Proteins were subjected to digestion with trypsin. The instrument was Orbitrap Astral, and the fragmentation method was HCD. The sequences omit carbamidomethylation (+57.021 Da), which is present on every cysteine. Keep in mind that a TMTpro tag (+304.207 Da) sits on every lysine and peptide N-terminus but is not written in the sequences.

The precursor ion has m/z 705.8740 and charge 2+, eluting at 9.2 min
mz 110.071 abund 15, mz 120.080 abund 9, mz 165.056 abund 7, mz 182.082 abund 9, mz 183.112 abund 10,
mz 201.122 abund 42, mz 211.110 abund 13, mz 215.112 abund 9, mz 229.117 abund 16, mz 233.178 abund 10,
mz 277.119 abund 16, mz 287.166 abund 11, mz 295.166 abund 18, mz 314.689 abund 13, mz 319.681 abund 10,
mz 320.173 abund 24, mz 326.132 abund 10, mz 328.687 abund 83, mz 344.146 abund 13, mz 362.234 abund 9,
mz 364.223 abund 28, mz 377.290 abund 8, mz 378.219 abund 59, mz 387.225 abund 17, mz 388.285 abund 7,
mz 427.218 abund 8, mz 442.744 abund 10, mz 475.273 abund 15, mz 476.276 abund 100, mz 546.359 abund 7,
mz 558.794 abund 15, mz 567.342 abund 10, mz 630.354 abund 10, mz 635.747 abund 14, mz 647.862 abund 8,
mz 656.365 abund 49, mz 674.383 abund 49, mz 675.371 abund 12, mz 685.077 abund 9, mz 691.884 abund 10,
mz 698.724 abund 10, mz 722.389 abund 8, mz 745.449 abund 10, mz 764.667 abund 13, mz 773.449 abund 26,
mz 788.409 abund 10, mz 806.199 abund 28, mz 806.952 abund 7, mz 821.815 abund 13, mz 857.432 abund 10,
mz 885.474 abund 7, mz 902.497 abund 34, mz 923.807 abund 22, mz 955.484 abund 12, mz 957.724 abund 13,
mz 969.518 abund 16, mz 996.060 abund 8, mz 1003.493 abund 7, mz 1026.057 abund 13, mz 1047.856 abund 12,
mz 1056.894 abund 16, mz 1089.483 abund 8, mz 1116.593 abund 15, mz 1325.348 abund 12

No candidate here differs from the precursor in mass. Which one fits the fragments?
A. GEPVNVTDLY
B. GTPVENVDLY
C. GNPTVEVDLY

C, GNPTVEVDLY. Matching b and y ions: 4 for A, 5 for B and 8 for C.

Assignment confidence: near certain
Marked peaks: 182.08 = y1, 295.17 = y2, 344.15 = internal-EVD, 362.23 = b1, 427.22 = internal-PTVE, 476.28 = b2, 656.37 = b4-H2O, 674.38 = b4, 773.45 = b5, 885.47 = b6-NH3, 902.50 = b6, 1116.59 = b8